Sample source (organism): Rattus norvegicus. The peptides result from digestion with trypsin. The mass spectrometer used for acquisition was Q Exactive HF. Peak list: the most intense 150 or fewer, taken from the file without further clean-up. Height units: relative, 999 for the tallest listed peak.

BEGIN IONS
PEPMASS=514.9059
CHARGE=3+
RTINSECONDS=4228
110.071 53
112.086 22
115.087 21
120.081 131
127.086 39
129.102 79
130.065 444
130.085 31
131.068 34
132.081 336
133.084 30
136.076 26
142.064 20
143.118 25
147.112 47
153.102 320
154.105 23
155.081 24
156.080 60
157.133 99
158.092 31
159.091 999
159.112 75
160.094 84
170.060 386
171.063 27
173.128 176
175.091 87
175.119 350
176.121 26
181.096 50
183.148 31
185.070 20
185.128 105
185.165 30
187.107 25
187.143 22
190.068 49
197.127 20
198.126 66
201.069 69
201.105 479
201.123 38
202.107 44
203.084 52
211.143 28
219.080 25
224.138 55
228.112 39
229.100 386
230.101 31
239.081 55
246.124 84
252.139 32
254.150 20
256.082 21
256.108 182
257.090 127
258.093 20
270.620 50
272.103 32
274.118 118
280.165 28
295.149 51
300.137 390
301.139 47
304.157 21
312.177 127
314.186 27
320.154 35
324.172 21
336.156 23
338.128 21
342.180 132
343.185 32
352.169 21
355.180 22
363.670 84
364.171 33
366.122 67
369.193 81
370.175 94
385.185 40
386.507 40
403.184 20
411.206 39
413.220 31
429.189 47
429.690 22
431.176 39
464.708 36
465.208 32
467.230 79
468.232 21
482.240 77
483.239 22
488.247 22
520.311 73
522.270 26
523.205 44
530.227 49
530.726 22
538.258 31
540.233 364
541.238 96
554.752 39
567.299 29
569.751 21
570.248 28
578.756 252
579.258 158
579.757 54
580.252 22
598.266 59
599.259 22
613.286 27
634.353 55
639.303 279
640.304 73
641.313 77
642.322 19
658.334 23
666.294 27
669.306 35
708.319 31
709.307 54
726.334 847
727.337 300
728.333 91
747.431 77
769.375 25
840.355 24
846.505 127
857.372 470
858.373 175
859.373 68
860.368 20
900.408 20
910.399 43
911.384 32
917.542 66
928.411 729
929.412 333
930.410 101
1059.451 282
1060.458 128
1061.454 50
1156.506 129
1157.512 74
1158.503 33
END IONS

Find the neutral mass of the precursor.
From (m/z − 1.00728) × 3 we get 1541.696 Da.

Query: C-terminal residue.
The residue is arginine (R).

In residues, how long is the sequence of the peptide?
Residues: 12.

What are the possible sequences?
WSLPMAMSVC(nem)HR - 99%

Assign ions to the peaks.
mz,ion
175.119,y1
312.177,y2
540.233,y3
270.620,y3²⁺
639.303,y4
320.154,y4²⁺
726.334,y5
363.670,y5²⁺
857.372,y6
429.189,y6²⁺
928.411,y7
464.708,y7²⁺
1059.451,y8
530.227,y8²⁺
1156.506,y9
578.756,y9²⁺
274.118,b2
158.092,y1-NH3
295.149,y2-NH3
523.205,y3-NH3
708.319,y5-H2O
709.307,y5-NH3
840.355,y6-NH3
910.399,y7-H2O
911.384,y7-NH3
569.751,y9-H2O²⁺
570.248,y9-NH3²⁺
256.108,b2-H2O
369.193,b3-H2O
246.124,a2
159.112,SV-CO internal
173.128,SL-CO internal
175.091,MA-CO internal
183.148,LP-CO internal
187.107,SV internal
201.069,MS-H2O internal
201.105,PM-CO internal
201.123,SL internal
203.084,MA internal
211.143,LP internal
219.080,MS internal
229.100,PM internal
300.137,PMA internal
338.128,C(nem)H-CO internal
366.122,C(nem)H internal
413.220,LPMA internal
431.176,PMAM internal
110.071,immonium H
112.086,immonium R-NH3
159.091,immonium W
160.094,immonium W isotope
176.121,y1 isotope
202.107,PM-CO internal isotope
230.101,PM internal isotope
301.139,PMA internal isotope
364.171,y5²⁺ isotope
429.690,y6²⁺ isotope
465.208,y7²⁺ isotope
530.726,y8²⁺ isotope
541.238,y3 isotope
579.258,y9²⁺ isotope
579.757,y9²⁺ 2nd isotope
640.304,y4 isotope
727.337,y5 isotope
858.373,y6 isotope
859.373,y6 2nd isotope
860.368,y6 3rd isotope
929.412,y7 isotope
930.410,y7 2nd isotope
1060.458,y8 isotope
1061.454,y8 2nd isotope
1157.512,y9 isotope

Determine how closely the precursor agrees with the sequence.
Calc. m/z 514.9053, error +1.1 ppm.

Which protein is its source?
Succinate dehydrogenase cytochrome b560 subunit, mitochondrial (Sdhc, F7FI92), residues 61 to 72.

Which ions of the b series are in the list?
b2.